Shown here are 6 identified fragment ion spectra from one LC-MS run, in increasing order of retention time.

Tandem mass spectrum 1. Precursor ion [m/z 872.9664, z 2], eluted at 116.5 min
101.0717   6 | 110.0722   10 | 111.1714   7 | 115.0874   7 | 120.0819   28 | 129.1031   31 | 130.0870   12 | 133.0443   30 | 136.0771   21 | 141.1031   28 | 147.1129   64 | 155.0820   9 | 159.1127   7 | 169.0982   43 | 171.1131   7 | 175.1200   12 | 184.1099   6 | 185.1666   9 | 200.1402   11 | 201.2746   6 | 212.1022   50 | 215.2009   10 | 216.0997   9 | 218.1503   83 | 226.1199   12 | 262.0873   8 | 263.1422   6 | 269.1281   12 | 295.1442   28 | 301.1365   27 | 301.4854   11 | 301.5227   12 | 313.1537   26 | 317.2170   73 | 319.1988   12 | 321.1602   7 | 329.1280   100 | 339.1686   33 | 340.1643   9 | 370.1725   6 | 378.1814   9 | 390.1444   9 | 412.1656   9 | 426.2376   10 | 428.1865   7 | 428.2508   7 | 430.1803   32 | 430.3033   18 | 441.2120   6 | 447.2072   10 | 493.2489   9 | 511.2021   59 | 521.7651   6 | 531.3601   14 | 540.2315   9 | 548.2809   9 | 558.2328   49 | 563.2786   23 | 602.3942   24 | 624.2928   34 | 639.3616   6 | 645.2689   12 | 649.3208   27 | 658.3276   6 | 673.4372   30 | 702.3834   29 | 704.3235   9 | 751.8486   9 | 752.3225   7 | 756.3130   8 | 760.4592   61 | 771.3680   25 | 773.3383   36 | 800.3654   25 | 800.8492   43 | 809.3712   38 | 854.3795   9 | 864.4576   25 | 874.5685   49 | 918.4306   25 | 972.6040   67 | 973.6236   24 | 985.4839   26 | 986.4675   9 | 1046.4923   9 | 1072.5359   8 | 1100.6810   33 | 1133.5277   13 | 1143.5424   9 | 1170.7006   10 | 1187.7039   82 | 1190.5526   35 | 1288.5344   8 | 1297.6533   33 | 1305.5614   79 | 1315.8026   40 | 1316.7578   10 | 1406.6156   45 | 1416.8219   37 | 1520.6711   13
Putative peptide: PAC(+57.02)TQSQVLSAATIVAK (confidence 99%)
Formula: C74H129N21O25S; Monoisotopic mass: 1743.9189 Da; Cleavages seen: 14 of 16; Peptide ends: one end was not made by the enzyme
Peak labels: {"147.1129": "y1", "218.1503": "y2", "317.2170": "y3", "430.3033": "y4", "531.3601": "y5", "602.3942": "y6", "673.4372": "y7", "760.4592": "y8", "972.6040": "y10", "1100.6810": "y11", "1187.7039": "y12", "1416.8219": "y14", "169.0982": "b2", "329.1280": "b3", "430.1803": "b4", "558.2328": "b5", "645.2689": "b6", "773.3383": "b7", "985.4839": "b9", "1143.5424": "b11", "129.1031": "y1-H2O", "130.0870": "y1-NH3", "200.1402": "y2-H2O", "412.1656": "b4-H2O", "540.2315": "b5-H2O", "756.3130": "b7-NH3", "854.3795": "b8-H2O", "141.1031": "a2", "301.1365": "a3", "864.4576": "precursor-NH3 2+", "171.1131": "int(VA)", "216.0997": "int(QS)", "262.0873": "int(C(+57.02)T)", "390.1444": "int(C(+57.02)TQ)", "428.2508": "int(SQVL)", "101.0717": "Q immonium", "133.0443": "C(cam) immonium"}

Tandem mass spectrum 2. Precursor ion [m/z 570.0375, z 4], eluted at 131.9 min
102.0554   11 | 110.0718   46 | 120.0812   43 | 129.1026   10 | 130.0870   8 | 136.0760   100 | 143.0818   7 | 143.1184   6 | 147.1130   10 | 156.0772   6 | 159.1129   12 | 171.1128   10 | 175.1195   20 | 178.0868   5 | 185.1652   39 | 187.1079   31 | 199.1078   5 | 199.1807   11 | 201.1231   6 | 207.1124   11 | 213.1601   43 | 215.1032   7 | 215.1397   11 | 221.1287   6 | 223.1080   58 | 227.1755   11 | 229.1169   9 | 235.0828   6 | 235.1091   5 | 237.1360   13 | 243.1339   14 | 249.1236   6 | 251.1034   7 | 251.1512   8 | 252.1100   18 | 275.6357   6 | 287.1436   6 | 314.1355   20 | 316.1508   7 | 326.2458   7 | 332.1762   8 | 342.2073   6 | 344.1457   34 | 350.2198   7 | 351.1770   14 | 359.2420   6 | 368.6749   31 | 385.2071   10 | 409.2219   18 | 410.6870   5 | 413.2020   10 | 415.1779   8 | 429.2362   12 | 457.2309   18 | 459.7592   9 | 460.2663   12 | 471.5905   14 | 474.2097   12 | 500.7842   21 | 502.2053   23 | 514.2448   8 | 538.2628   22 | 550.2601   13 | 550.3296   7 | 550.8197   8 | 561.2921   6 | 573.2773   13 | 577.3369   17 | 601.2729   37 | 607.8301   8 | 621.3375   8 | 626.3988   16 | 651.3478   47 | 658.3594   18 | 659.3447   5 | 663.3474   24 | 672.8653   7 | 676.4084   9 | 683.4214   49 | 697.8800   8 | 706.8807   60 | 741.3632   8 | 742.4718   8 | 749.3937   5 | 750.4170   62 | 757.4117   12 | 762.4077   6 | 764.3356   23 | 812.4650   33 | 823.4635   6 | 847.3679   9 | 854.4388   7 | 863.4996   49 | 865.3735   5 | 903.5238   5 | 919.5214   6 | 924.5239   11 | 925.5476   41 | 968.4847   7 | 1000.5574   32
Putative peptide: SYNHVYTPTDVHLVIEYAR (confidence 99%)
Formula: C104H153N27O31; Monoisotopic mass: 2276.1226 Da; Cleavages seen: 14 of 18; Protein match: Beta-hexosaminidase (HEXB, F1NTQ2); Species: Gallus gallus; Peptide ends: one end was not made by the enzyme
Peak labels: {"175.1195": "y1", "409.2219": "y3", "538.2628": "y4", "651.3478": "y5", "750.4170": "y6", "863.4996": "y7", "1000.5574": "y8", "500.7842": "y8 2+", "607.8301": "y10 2+", "658.3594": "y11 2+", "706.8807": "y12 2+", "471.5905": "y12 3+", "757.4117": "y13 2+", "251.1034": "b2", "502.2053": "b4", "601.2729": "b5", "764.3356": "b6", "697.8800": "y12-H2O 2+", "847.3679": "b7-H2O", "223.1080": "a2", "474.2097": "a4", "573.2773": "a5", "171.1128": "int(TP-CO)", "185.1652": "int(LV-CO)", "187.1079": "int(DV-CO)", "199.1078": "int(TP)", "207.1124": "int(YA-CO)", "213.1601": "int(LV)", "215.1032": "int(DV)", "215.1397": "int(IE-CO)", "235.1091": "int(YA)", "237.1360": "int(HV)", "243.1339": "int(IE)", "251.1512": "int(HL)", "252.1100": "int(NH)", "314.1355": "int(PTD)", "316.1508": "int(TDV)", "326.2458": "int(LVI)", "350.2198": "int(VHL)", "351.1770": "int(NHV)", "413.2020": "int(PTDV)", "514.2448": "int(YNHV)", "550.2601": "int(PTDVH)", "663.3474": "int(PTDVHL)", "102.0554": "E immonium", "110.0718": "H immonium", "136.0760": "Y immonium"}

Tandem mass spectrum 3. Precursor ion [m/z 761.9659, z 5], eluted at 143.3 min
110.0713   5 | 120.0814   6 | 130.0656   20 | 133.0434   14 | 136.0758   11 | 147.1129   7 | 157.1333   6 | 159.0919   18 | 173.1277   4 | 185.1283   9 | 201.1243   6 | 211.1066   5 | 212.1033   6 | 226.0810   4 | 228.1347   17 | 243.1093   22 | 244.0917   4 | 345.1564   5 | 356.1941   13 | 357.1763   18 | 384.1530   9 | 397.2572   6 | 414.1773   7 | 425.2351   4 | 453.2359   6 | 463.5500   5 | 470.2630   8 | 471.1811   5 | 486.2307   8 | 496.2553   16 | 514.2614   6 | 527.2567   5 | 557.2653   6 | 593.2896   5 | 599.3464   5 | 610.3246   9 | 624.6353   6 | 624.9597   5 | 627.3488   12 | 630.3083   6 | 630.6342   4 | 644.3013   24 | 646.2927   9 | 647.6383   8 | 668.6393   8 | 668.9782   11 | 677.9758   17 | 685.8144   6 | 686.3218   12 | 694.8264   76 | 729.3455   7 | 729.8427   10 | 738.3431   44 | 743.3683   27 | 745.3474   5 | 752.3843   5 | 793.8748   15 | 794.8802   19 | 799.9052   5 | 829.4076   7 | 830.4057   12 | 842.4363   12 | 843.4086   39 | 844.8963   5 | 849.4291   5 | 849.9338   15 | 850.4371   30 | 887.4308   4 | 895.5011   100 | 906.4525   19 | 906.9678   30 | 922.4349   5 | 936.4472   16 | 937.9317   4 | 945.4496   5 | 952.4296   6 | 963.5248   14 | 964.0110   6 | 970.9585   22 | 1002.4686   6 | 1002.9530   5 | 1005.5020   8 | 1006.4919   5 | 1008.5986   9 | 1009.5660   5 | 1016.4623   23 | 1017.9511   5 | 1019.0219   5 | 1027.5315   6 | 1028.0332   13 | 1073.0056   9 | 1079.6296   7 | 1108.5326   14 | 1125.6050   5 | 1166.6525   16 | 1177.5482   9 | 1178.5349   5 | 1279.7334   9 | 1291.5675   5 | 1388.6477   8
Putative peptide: FEHIQTLEGHHQEVWC(+57.02)LALSPNGDYVVSASHDK as its M+2 isotope (confidence 99%)
Formula: C168H247N47O53S; Monoisotopic mass: 3802.7798 Da; Cleavages seen: 20 of 32
Peak labels: {"147.1129": "y1", "486.2307": "y4", "557.2653": "y5", "644.3013": "y6", "743.3683": "y7", "842.4363": "y8", "1005.5020": "y9", "1177.5482": "y11", "646.2927": "y12 2+", "1388.6477": "y13", "694.8264": "y13 2+", "463.5500": "y13 3+", "738.3431": "y14 2+", "794.8802": "y15 2+", "830.4057": "y16 2+", "414.1773": "b3", "527.2567": "b4", "729.3455": "b12 2+", "793.8748": "b13 2+", "843.4086": "b14 2+", "936.4472": "b15 2+", "624.6353": "b15 3+", "1016.4623": "b16 2+", "677.9758": "b16 3+", "1073.0056": "b17 2+", "1108.5326": "b18 2+", "685.8144": "y13-H2O 2+", "157.1333": "int(LA-CO)", "173.1277": "int(LS-CO)", "185.1283": "int(LA)", "201.1243": "int(LS)", "212.1033": "int(PN)", "345.1564": "int(C(+57.02)LA)", "357.1763": "int(QEV)", "384.1530": "int(PNGD)", "110.0713": "H immonium", "120.0814": "F immonium", "133.0434": "C(cam) immonium", "136.0758": "Y immonium", "159.0919": "W immonium", "686.3218": "y13-H2O 2+ isotope", "729.8427": "b12 2+ isotope"}

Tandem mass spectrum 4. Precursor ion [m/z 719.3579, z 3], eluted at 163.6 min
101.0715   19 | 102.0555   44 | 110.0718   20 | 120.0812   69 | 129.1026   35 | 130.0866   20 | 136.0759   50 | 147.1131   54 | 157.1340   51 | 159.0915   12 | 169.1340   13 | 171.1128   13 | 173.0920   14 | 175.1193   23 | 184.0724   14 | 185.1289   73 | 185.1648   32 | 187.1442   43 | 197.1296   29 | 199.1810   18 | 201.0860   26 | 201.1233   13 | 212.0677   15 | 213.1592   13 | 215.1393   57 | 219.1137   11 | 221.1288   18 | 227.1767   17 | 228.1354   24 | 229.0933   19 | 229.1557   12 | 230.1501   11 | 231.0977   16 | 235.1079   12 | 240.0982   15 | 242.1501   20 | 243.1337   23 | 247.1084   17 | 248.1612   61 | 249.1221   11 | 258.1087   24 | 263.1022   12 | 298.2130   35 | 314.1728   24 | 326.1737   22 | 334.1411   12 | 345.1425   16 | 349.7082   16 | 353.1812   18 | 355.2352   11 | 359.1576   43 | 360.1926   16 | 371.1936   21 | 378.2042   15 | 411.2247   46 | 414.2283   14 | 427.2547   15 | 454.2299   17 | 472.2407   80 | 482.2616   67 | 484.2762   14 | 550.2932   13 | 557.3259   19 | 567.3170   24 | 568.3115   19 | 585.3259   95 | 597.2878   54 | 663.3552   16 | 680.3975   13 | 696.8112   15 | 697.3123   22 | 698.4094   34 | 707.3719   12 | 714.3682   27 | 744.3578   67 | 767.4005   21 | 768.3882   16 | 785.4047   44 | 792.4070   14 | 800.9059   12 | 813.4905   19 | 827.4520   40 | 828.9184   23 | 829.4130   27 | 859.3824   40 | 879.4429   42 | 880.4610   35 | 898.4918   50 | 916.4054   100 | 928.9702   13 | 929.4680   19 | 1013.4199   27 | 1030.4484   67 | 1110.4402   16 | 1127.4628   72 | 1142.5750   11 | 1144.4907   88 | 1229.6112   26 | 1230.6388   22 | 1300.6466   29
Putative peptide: ITEQLIEAINNGDFDAYTK as its M+1 isotope (confidence 99%)
Formula: C95H147N23O34; Monoisotopic mass: 2154.0481 Da; Cleavages seen: 16 of 18; Protein match: calcium/calmodulin-dependent protein kinase (CAMK2G, A0A8V0ZB33); Species: Gallus gallus
Peak labels: {"147.1131": "y1", "248.1612": "y2", "411.2247": "y3", "482.2616": "y4", "597.2878": "y5", "744.3578": "y6", "859.3824": "y7", "916.4054": "y8", "1030.4484": "y9", "1144.4907": "y10", "215.1393": "b2", "472.2407": "b4", "585.3259": "b5", "698.4094": "b6", "827.4520": "b7", "898.4918": "b8", "129.1026": "y1-H2O", "130.0866": "y1-NH3", "230.1501": "y2-H2O", "1013.4199": "y9-NH3", "1127.4628": "y10-NH3", "197.1296": "b2-H2O", "326.1737": "b3-H2O", "454.2299": "b4-H2O", "567.3170": "b5-H2O", "680.3975": "b6-H2O", "187.1442": "a2", "557.3259": "a5", "157.1340": "int(AI-CO)", "173.0920": "int(EA-CO)", "185.1289": "int(AI)", "199.1810": "int(LI-CO)", "201.0860": "int(EA)", "227.1767": "int(LI)", "228.1354": "int(IN)", "229.0933": "int(NN)", "231.0977": "int(TE)", "235.1079": "int(AY)", "240.0982": "int(EQ-H2O)", "242.1501": "int(QL)", "243.1337": "int(IE)", "258.1087": "int(EQ)", "263.1022": "int(DF)", "314.1728": "int(IEA)", "334.1411": "int(FDA)", "353.1812": "int(EQL-H2O)", "355.2352": "int(QLI)", "359.1576": "int(TEQ)", "371.1936": "int(EQL)", "427.2547": "int(LIEA)", "484.2762": "int(EQLI)", "101.0715": "Q immonium", "102.0555": "E immonium", "120.0812": "F immonium", "136.0759": "Y immonium"}

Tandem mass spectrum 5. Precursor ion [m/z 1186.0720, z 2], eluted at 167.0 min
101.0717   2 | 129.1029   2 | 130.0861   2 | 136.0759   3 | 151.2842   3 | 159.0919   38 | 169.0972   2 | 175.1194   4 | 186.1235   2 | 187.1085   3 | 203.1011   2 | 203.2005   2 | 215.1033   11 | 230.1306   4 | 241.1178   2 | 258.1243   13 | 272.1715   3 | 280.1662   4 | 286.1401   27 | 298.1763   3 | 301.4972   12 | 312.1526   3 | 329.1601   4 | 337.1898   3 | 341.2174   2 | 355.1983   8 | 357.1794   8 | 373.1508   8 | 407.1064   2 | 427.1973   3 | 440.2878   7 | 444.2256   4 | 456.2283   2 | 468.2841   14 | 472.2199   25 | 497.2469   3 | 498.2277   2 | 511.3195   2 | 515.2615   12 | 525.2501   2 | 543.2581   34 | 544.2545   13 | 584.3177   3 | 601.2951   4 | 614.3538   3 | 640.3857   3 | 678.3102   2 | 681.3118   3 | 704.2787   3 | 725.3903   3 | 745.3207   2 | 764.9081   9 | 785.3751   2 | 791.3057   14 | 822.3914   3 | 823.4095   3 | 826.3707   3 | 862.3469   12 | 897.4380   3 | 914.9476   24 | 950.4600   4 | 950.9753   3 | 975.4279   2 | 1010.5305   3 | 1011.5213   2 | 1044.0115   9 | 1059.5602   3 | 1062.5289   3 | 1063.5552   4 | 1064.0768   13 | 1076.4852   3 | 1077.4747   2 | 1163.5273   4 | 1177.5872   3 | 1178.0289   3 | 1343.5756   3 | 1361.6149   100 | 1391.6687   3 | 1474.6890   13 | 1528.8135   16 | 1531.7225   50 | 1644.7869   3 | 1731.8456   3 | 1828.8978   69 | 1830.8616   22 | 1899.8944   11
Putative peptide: DVAWAPSIGLPTSTIASC(+57.02)SQD(-18.01)GR (confidence 85%)
Formula: C101H159N29O35S; Monoisotopic mass: 2370.1274 Da; Cleavages seen: 18 of 22
Peak labels: {"175.1194": "y1", "329.1601": "y3", "544.2545": "y5", "704.2787": "y6", "791.3057": "y7", "862.3469": "y8", "975.4279": "y9", "1076.4852": "y10", "1163.5273": "y11", "1361.6149": "y13", "681.3118": "y13 2+", "1474.6890": "y14", "1531.7225": "y15", "1644.7869": "y16", "1731.8456": "y17", "1828.8978": "y18", "914.9476": "y18 2+", "1899.8944": "y19", "950.4600": "y19 2+", "215.1033": "b2", "286.1401": "b3", "472.2199": "b4", "543.2581": "b5", "897.4380": "b9", "1010.5305": "b10", "1343.5756": "y13-H2O", "525.2501": "b5-H2O", "187.1085": "a2", "444.2256": "a4", "515.2615": "a5", "169.0972": "int(AP)", "230.1306": "int(AW-CO)", "258.1243": "int(AW)", "280.1662": "int(PSI-H2O)", "298.1763": "int(PSI)", "355.1983": "int(PSIG)", "468.2841": "int(PSIGL)", "101.0717": "Q immonium", "159.0919": "W immonium"}

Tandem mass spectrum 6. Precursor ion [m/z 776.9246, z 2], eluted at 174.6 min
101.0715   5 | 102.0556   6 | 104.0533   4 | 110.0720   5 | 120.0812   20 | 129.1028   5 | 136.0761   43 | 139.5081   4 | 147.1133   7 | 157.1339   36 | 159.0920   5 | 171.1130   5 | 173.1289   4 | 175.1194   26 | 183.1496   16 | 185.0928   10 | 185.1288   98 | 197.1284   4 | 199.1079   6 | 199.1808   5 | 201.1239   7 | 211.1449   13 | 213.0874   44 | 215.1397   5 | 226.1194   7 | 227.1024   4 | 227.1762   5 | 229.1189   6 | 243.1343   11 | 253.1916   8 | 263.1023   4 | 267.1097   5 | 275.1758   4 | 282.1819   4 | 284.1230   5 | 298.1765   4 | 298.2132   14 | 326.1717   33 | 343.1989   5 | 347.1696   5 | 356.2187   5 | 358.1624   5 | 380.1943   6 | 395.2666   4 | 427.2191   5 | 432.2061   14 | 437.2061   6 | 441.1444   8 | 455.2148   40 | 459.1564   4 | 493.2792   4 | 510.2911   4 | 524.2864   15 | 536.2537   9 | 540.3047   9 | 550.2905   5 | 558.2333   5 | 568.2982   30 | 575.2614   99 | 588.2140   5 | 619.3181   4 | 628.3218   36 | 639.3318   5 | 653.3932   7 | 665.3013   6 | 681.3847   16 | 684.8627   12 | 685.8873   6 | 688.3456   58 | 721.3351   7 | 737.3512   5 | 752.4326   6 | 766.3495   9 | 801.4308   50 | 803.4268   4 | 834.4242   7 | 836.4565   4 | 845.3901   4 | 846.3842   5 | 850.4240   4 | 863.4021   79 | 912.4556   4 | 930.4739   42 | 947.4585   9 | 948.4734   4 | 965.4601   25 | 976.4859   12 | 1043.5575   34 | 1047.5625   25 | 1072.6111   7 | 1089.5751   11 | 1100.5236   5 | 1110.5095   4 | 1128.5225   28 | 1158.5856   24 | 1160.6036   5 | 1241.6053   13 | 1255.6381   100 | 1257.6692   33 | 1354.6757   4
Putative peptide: ALLPDLEILPMGDR (confidence 99%)
Formula: C69H117N17O21S; Monoisotopic mass: 1551.8331 Da; Cleavages seen: 10 of 13; Protein match: Multidrug resistance-associated protein 1 (ABCC1, Q5F364); Species: Gallus gallus; Peptide ends: one end was not made by the enzyme
Peak labels: {"175.1194": "y1", "347.1696": "y3", "575.2614": "y5", "688.3456": "y6", "801.4308": "y7", "930.4739": "y8", "1043.5575": "y9", "1158.5856": "y10", "1255.6381": "y11", "628.3218": "y11 2+", "684.8627": "y12 2+", "185.1288": "b2", "298.2132": "b3", "395.2666": "b4", "510.2911": "b5", "558.2333": "y5-NH3", "912.4556": "y8-H2O", "619.3181": "y11-H2O 2+", "157.1339": "a2", "183.1496": "int(LP-CO)", "185.0928": "int(PD-CO)", "199.1808": "int(LL-CO)", "201.1239": "int(DL-CO)", "211.1449": "int(LP)", "213.0874": "int(PD)", "215.1397": "int(LE-CO)", "227.1762": "int(LL)", "229.1189": "int(DL)", "243.1343": "int(LE)", "326.1717": "int(LPD)", "356.2187": "int(LEI)", "358.1624": "int(DLE)", "455.2148": "int(PDLE)", "568.2982": "int(PDLEI)", "681.3847": "int(PDLEIL)", "102.0556": "E immonium", "104.0533": "M immonium"}

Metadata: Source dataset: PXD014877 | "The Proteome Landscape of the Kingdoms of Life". Protease for the digest: trypsin. Acquired on Q Exactive with HCD.